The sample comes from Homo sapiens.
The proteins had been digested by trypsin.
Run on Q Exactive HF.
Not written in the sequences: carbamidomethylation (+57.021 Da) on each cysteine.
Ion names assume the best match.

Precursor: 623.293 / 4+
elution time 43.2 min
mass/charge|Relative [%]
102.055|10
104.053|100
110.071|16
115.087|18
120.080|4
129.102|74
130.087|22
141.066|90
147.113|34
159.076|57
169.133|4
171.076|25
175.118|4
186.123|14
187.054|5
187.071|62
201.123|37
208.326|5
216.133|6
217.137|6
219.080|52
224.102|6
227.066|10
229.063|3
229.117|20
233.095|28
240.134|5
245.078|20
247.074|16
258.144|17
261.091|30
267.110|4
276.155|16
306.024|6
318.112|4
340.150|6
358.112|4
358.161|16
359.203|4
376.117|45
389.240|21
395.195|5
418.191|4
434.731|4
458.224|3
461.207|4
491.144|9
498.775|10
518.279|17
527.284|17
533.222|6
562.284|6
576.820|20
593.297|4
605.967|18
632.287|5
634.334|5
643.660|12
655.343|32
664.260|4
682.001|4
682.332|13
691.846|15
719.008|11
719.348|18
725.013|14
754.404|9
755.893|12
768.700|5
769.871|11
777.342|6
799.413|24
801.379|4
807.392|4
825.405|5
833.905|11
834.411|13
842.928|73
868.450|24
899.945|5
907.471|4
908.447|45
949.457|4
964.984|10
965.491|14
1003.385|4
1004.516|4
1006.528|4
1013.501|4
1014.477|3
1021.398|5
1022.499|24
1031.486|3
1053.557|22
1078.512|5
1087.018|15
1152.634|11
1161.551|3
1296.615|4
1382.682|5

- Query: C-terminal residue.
  Lysine (K).

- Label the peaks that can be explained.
  imm. M	104.053
y1-H2O	129.102
y15++	842.928
b2	187.071
a2	159.076
int. MS	219.080
y16++	908.447
int. DME	376.117
int. DL-CO	201.123
y1	147.113
y5	655.343
int. ME	261.091
int. ME-CO	233.095
y7	868.450
y14++	799.413
y18++	1022.499
y1-NH3	130.087
y9	1053.557
y3	389.240
int. DL	229.117
int. ED	245.078
y10++	576.820
y16+++	605.967
y2-H2O	258.144
y9++	527.284
y4	518.279
int. EDL	358.161
y2	276.155
imm. H	110.071
int. DM	247.074
y12++	691.846
y19++	1087.018
y17++ M+1	965.491
y19+++	725.013
int. GK	186.123
y15-NH3++	834.411
y17+++	643.660
y13++	755.893
y10	1152.634
y8++	498.775
imm. E	102.055
int. ED-H2O	227.066
y17++	964.984
int. DMED	491.144
y6	754.404
y15+++	562.284
int. SK	216.133
int. EDL-H2O	340.150
y12	1382.682
y20+++	768.700
y11++	634.334
y19-NH3++	1078.512
y16-NH3++	899.945
y18+++	682.001
b3	318.112
int. SSKD	418.191
y7++	434.731
int. HE	267.110
y18-H2O++	1013.501
int. KDDV	458.224

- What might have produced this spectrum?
  ADMEDLMSSKDDVGKNVHELEK
Match probability: 0.99
Not ruled out: nothing close

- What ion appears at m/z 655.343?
  The peak at m/z 655.343 belongs to y5, i.e. the last 5 residues (HELEK), charge 1+.

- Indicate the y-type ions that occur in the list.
  y1, y2, y3, y4, y5, y6, y7, y8, y9, y10, y11, y12, y13, y14, y15, y16, y17, y18, y19 and y20.